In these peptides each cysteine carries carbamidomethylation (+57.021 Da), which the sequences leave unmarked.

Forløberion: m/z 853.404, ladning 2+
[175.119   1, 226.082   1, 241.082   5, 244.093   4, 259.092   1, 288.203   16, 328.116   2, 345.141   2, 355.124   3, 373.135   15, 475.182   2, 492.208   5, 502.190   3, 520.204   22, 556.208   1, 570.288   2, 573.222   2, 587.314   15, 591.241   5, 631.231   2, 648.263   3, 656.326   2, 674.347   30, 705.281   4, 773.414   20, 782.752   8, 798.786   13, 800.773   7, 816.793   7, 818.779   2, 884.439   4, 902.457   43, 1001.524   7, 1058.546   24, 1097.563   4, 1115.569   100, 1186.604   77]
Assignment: (+42.01)-SENFAGGVEVSPSDLR - 99%
Explained intensity: 90%
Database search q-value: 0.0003
Source protein: Uncharacterized protein (CHLRE_03g196900v5, A8IWT7)
Protein's organism: Chlamydomonas reinhardtii
Stretches of unproven order: S1-E2, P12-D14
Assigned peaks: 175.119 y1, 288.203 y2, 587.314 y5, 674.347 y6, 773.414 y7, 902.457 y8, 1001.524 y9, 1058.546 y10, 1115.569 y11, 1186.604 y12, 259.092 b2, 373.135 b3, 520.204 b4, 591.241 b5, 648.263 b6, 705.281 b7, 570.288 y5-NH3, 884.439 y8-H2O, 1097.563 y11-H2O, 241.082 b2-H2O, 355.124 b3-H2O, 502.190 b4-H2O, 631.231 b6-NH3, 345.141 a3, 492.208 a4, 226.082 int EN-H2O, 244.093 int EN

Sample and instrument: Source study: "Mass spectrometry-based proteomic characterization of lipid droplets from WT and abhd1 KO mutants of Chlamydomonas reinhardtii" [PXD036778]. This one is from Chlamydomonas reinhardtii. Sample details: material: isolated lipid droplets; treatment: nitrogen starvation; genotype: wild type. Proteins were proteolysed with trypsin. The experiment used Q Exactive HF as its mass spectrometer.